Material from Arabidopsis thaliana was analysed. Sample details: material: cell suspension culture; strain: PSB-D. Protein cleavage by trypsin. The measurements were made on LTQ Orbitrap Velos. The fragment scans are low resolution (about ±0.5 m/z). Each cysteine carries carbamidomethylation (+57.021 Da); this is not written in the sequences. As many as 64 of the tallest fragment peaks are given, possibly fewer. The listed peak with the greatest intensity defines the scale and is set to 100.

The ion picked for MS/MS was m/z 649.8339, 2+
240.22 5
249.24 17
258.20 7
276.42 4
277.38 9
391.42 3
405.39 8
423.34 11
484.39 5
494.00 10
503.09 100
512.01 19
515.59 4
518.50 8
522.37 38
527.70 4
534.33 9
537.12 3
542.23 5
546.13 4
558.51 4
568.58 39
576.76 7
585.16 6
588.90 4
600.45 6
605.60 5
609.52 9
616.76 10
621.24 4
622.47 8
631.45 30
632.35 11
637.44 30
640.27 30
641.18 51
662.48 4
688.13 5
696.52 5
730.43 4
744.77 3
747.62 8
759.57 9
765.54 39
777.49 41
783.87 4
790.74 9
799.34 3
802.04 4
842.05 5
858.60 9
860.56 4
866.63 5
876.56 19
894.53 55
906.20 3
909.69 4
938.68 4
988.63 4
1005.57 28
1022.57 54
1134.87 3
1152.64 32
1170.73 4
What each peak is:
249.24	a2
258.20	y2-H2O
277.38	b2
423.34	y3
512.01	y8(2+)
522.37	y4
534.33	b4
568.58	y9(2+)
637.44	y5
641.18	precursor-H2O(2+)
662.48	b5
759.57	b6-H2O
765.54	y6
777.49	b6
858.60	b7-H2O
876.56	b7
894.53	y7
1005.57	b8-H2O or y8-NH3
1022.57	y8
1152.64	b9
Possible sequences:
- YLQEKDVFEK (confidence 99%)
Modifications: none | Error: -1.7 ppm | Share of listed intensity explained: 58% | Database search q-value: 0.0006 | Order taken from the database: F8-E9